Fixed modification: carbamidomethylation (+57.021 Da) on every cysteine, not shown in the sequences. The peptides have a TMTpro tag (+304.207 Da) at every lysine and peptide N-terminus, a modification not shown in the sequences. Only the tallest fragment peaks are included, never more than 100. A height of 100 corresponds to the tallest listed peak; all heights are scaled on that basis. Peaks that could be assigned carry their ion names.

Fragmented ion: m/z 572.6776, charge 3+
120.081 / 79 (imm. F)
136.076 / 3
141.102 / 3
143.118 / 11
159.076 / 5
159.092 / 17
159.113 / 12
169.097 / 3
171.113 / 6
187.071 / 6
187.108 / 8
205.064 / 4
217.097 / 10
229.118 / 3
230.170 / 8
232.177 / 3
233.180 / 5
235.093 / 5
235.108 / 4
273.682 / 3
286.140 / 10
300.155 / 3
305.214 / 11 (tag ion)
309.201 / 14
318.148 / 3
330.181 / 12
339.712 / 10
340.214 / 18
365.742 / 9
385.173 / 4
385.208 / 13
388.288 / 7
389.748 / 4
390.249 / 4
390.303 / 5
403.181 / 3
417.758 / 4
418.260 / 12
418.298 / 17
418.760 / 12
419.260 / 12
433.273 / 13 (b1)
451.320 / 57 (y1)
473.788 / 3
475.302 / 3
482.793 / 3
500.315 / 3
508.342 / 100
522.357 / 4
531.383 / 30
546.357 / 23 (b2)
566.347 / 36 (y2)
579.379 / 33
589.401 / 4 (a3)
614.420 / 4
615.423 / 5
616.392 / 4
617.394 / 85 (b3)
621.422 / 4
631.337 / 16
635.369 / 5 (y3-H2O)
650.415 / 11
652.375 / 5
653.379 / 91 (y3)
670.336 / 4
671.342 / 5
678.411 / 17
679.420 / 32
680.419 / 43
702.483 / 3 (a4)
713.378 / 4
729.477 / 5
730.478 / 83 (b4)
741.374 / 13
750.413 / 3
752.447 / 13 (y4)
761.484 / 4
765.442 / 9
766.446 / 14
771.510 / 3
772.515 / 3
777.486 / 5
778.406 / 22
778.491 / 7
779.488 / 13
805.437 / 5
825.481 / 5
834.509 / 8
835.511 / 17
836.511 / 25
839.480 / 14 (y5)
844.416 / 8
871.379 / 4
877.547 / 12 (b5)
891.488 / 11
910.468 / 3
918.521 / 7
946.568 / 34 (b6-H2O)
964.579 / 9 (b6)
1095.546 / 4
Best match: QLALFSVSDK
Certainty: 0.99
Other candidates: -
Chemical formula: C66[13C]14H132N14[15N]4O22; Monoisotopic mass: 1715.0115 Da; Share of listed intensity explained: 41%; Source protein: Bifunctional purine biosynthesis protein ATIC (Atic, Q9CWJ9); Protein positions: 5-14; Protein's organism: Mus musculus; Measured neutral mass: 1715.011 Da; Peptide ends: one end was not made by the enzyme

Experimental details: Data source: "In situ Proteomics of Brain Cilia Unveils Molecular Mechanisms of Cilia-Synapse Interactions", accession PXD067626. Species of origin: Mus musculus. Proximity biotinylation with an Arl13b-TurboID knock-in mouse was used to map the proteome of primary cilia in brain and compare it with kidney cilia. Streptavidin-enriched biotinylated proteins from TurboID and control tissues were quantified by multiplexed TMTpro proteomics after high-pH fractionation. The sample: extract: streptavidin-enriched biotinylated proteins; fraction: fraction 9. Digestion: trypsin. How were the ions fragmented? By HCD.